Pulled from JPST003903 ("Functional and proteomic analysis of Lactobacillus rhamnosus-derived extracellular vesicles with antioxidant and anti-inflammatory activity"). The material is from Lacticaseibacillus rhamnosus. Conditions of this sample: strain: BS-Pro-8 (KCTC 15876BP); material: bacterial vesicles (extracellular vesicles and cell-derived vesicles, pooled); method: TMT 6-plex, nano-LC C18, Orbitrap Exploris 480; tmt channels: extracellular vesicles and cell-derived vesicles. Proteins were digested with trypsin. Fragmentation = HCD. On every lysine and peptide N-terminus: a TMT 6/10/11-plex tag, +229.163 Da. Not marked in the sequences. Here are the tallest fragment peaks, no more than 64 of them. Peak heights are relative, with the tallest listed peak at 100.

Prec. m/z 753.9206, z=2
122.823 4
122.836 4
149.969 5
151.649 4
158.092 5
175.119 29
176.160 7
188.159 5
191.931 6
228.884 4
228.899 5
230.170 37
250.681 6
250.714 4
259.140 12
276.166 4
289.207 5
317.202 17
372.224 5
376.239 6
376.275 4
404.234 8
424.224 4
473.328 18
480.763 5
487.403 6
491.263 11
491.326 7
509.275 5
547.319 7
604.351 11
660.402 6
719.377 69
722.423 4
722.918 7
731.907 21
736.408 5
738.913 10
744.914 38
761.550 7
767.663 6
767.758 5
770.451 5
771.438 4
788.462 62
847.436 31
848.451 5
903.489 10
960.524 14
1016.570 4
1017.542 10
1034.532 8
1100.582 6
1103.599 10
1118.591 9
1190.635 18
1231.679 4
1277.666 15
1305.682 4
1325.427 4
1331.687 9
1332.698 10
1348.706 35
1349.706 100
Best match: SSSLDQIGTLTR (0.99)
Chemical formula: C60[13C]4H112N17[15N]O23; Theoretical neutral mass: 1505.8252 Da; Error: +0.9 ppm; Cleavages seen: 11 of 11; Source protein: Glutamyl-tRNA(Gln) amidotransferase subunit A (gatA, A0AAC9Q1W1); Position in protein: 205-216; Neutral mass: 1505.827 Da; Residues whose order the peaks leave open: none
Annotation:
y1	175.119
y2	276.166
y5	547.319
y6	660.402
y7	788.462
y8	903.489
y9	1016.570
y10	1103.599
y11	1190.635
b1	317.202
b2	404.234
b3	491.263
b4	604.351
b5	719.377
b6	847.436
b7	960.524
b8	1017.542
b9	1118.591
b10	1231.679
y1-NH3	158.092
y2-NH3	259.140
y3-NH3	372.224
y7-H2O	770.451
y7-NH3	771.438
b9-H2O	1100.582
a1	289.207
a2	376.239
parent-H2O^2	744.914
intact tag	230.170